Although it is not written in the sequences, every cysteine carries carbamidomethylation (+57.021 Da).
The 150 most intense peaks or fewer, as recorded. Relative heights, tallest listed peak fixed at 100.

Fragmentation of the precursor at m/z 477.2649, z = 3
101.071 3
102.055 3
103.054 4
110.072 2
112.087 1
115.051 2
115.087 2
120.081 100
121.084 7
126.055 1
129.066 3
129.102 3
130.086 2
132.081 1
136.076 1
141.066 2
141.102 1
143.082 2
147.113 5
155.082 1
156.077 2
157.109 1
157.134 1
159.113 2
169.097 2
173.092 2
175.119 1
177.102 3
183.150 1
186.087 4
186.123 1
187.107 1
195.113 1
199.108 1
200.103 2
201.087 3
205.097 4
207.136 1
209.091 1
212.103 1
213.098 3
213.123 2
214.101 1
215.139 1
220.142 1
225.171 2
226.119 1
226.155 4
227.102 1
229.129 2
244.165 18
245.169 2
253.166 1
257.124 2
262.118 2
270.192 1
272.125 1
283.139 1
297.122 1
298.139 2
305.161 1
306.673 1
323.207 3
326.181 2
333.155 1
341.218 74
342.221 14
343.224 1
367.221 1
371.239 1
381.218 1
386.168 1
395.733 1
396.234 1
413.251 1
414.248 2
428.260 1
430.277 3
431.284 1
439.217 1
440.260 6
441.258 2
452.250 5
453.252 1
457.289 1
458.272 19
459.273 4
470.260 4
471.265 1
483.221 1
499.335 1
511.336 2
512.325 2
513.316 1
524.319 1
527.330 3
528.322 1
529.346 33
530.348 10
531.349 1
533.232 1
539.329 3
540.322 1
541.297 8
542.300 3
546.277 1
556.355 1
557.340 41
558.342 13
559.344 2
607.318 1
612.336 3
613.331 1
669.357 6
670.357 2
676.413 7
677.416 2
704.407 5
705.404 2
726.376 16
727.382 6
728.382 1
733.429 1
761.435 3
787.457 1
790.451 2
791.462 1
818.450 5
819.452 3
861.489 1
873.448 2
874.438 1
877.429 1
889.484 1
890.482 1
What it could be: {"RLTSVFGGAAEPPK": "99%"}
Modified residues: none
Molecular formula: C64H104N18O19
Monoisotopic mass: 1428.7725 Da
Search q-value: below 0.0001
Order not shown by the fragments: R1-L2
Fragment assignments: 147.113 [y1], 244.165 [y2], 341.218 [y3], 470.260 [y4], 541.297 [y5], 612.336 [y6], 306.673 [y6++], 669.357 [y7], 726.376 [y8], 873.448 [y9], 270.192 [b2], 371.239 [b3], 186.123 [b3++], 458.272 [b4], 557.340 [b5], 704.407 [b6], 761.435 [b7], 381.218 [b7++], 818.450 [b8], 889.484 [b9], 129.102 [y1-H2O], 130.086 [y1-NH3], 226.155 [y2-H2O], 323.207 [y3-H2O], 452.250 [y4-H2O], 253.166 [b2-NH3], 440.260 [b4-H2O], 539.329 [b5-H2O], 430.277 [a4], 529.346 [a5], 676.413 [a6], 790.451 [a8], 861.489 [a9], 101.071 [GA-CO internal], 115.051 [GG internal], 115.087 [AA-CO internal], 129.066 [GA internal], 143.082 [AA internal], 159.113 [SV-CO internal], 169.097 [SV-H2O internal], 173.092 [AE-CO internal], 177.102 [FG-CO internal], 186.087 [GGA internal], 187.107 [SV internal], 195.113 [PP internal], 199.108 [EP-CO internal], 200.103 [GAA internal], 201.087 [AE internal], 205.097 [FG internal], 209.091 [EP-H2O internal], 215.139 [LT internal], 227.102 [EP internal], 257.124 [GGAA internal], 262.118 [FGG internal], 272.125 [AAE internal], 298.139 [AEP internal], 333.155 [FGGA internal], 102.055 [immonium E], 112.087 [immonium R-NH3], 120.081 [immonium F], 121.084 [immonium F isotope], 245.169 [y2 isotope], 342.221 [y3 isotope], 343.224 [y3 2nd isotope], 431.284 [a4 isotope], 453.252 [y4-H2O isotope], 459.273 [b4 isotope], 471.265 [y4 isotope], 530.348 [a5 isotope], 531.349 [a5 2nd isotope], 542.300 [y5 isotope], 558.342 [b5 isotope], 559.344 [b5 2nd isotope], 670.357 [y7 isotope], 677.416 [a6 isotope], 705.404 [b6 isotope], 727.382 [y8 isotope], 728.382 [y8 2nd isotope], 819.452 [b8 isotope], 890.482 [b9 isotope]

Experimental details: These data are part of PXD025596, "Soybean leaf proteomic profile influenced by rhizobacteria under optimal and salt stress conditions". Sample species: Glycine max. The sample: material: leaf; setting: growth chamber, vermiculite; time: 28 days after planting. Proteins were digested with trypsin. The mass spectrometer used for acquisition was Q Exactive HF.